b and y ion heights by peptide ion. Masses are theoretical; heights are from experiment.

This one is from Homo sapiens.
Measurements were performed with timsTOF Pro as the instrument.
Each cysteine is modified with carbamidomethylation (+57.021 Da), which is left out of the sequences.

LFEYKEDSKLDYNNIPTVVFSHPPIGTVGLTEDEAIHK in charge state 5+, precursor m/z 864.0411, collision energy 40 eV
1320.653 [30] b22^2+; 1252.123 [46] b21^2+; 1222.645 [21] y23^2+;
1211.627 [68] y11; 1174.118 [54] y22^2+; 1135.073 [26] b19^2+;
1123.594 [40] y21^2+; 1112.558 [19] y10; 1074.060 [43] y20^2+;
1055.537 [26] y9; 1036.005 [26] b17^2+; 1024.526 [36] y19^2+;
1012.462 [9] b8; 942.453 [57] y8; 936.954 [33] b15^2+;
925.430 [57] b7; 880.412 [34] b14^2+; 841.405 [52] y7;
838.946 [60] y16^2+; 823.391 [36] b13^2+; 790.420 [50] y15^2+;
766.369 [22] b12^2+; 712.362 [80] y6; 684.838 [54] b11^2+;
681.361 [17] b5; 606.317 [24] y11^2+; 597.336 [28] y5;
556.783 [9] y10^2+; 553.266 [45] b4; 528.272 [100] y9^2+;
468.293 [39] y4; 421.206 [63] y7^2+; 397.256 [65] y3;
390.202 [46] b3; 284.172 [20] y2; 261.160 [10] b2

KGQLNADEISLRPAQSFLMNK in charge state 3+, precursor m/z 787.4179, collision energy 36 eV
1169.616 [21] b11; 1116.576 [11] y20^2+; 1107.570 [40] b20^2+;
1088.065 [47] y19^2+; 1056.532 [20] b10; 1050.549 [50] b19^2+;
1035.529 [37] y9; 1024.036 [50] y18^2+; 985.029 [100] b18^2+;
969.500 [9] b9; 967.494 [55] y17^2+; 928.487 [55] b17^2+;
910.472 [48] y16^2+; 874.954 [75] y15^2+; 856.416 [22] b8;
854.952 [20] b16^2+; 817.440 [49] y14^2+; 811.436 [37] b15^2+;
752.919 [43] y13^2+; 739.381 [32] y6; 727.373 [22] b7;
696.377 [38] y12^2+; 663.362 [50] b12^2+; 652.349 [9] y5;
612.346 [54] b6; 596.319 [74] y10^2+; 541.309 [59] b5;
505.280 [21] y4; 427.266 [52] b4; 392.196 [50] y3;
314.182 [40] b3; 261.156 [62] y2

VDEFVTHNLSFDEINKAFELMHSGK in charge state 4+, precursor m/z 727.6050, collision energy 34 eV
1404.668 [25] y24^2+; 1289.616 [75] b11; 1282.634 [23] y22^2+;
1261.636 [39] y11; 1159.565 [34] y20^2+; 1147.593 [52] y10;
1142.548 [13] b10; 1118.531 [100] b19^2+; 1109.042 [42] y19^2+;
1055.516 [44] b9; 1040.512 [11] y18^2+; 1019.498 [36] y9;
983.491 [25] y17^2+; 980.476 [26] b17^2+; 948.461 [59] y8;
942.432 [25] b8; 926.949 [70] y16^2+; 883.433 [44] y15^2+;
828.389 [42] b7; 823.888 [41] b14^2+; 809.898 [87] y14^2+;
801.392 [23] y7; 767.346 [43] b13^2+; 752.385 [88] y13^2+;
687.864 [35] y12^2+; 672.350 [84] y6; 631.322 [73] y11^2+;
590.282 [36] b5; 574.300 [92] y10^2+; 559.266 [70] y5;
528.261 [84] b9^2+; 510.253 [77] y9^2+; 491.214 [37] b4;
474.734 [81] y8^2+; 471.719 [59] b8^2+; 428.225 [60] y4;
414.698 [30] b7^2+; 344.145 [73] b3; 336.679 [69] y6^2+;
291.166 [37] y3; 215.103 [96] b2

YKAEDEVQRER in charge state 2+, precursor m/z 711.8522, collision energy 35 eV
1259.634 [55] y10; 1248.585 [33] b10; 1131.539 [87] y9;
1119.543 [32] b9; 963.442 [33] b8; 931.459 [14] y7;
816.432 [32] y6; 736.315 [29] b6; 687.390 [64] y5;
607.272 [16] b5; 492.245 [78] b4; 304.162 [17] y2;
292.166 [100] b2

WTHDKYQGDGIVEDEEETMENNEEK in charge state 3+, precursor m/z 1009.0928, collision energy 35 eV
1625.612 [81] y13; 1496.569 [62] y12; 1254.019 [56] b21^2+;
1196.997 [62] b20^2+; 1123.457 [48] y9; 1066.956 [38] b18^2+;
959.437 [49] b7; 951.911 [75] b16^2+; 887.389 [64] b15^2+;
822.868 [100] b14^2+; 762.326 [49] y6; 700.833 [90] b12^2+;
668.315 [33] b5; 651.299 [95] b11^2+; 633.284 [55] y5;
566.246 [88] b9^2+; 540.220 [74] b4; 519.241 [69] y4

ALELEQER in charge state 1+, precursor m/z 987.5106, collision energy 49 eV
803.389 [61] y6; 674.347 [52] y5; 556.298 [46] b5;
432.220 [53] y3; 427.255 [43] b4; 314.171 [100] b3;
304.162 [64] y2

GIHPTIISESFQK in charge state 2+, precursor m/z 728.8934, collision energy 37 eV
1310.674 [11] b12; 1286.674 [7] y11; 1182.615 [12] b11;
1149.615 [76] y10; 1052.562 [14] y9; 1035.547 [10] b10;
951.515 [22] y8; 948.515 [19] b9; 838.430 [26] y7;
819.472 [16] b8; 732.440 [46] b7; 725.346 [27] y6;
638.314 [18] y5; 619.356 [27] b6; 509.272 [47] y4;
506.272 [21] b5; 422.240 [34] y3; 405.224 [14] b4;
308.172 [100] b3; 275.171 [19] y2

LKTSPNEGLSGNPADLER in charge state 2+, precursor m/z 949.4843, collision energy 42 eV
1468.703 [79] y14; 1371.650 [70] y13; 1128.564 [82] y11;
958.459 [90] y9; 940.510 [40] b9; 871.427 [16] y8;
770.404 [75] b7; 700.362 [33] y6; 641.362 [34] b6;
532.273 [100] y4; 430.266 [34] b4; 417.246 [91] y3;
343.234 [72] b3

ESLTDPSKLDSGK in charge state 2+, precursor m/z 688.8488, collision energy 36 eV
1247.648 [9] y12; 1230.585 [8] b12; 1173.563 [37] b11;
1160.616 [35] y11; 1086.531 [9] b10; 1047.532 [54] y10;
971.504 [30] b9; 946.484 [47] y9; 831.457 [36] y8;
734.404 [62] y7; 730.325 [20] b7; 647.372 [25] y6;
546.241 [51] b5; 519.277 [75] y5; 431.214 [46] b4;
406.193 [34] y4; 330.166 [70] b3; 291.166 [70] y3;
217.082 [21] b2; 204.134 [100] y2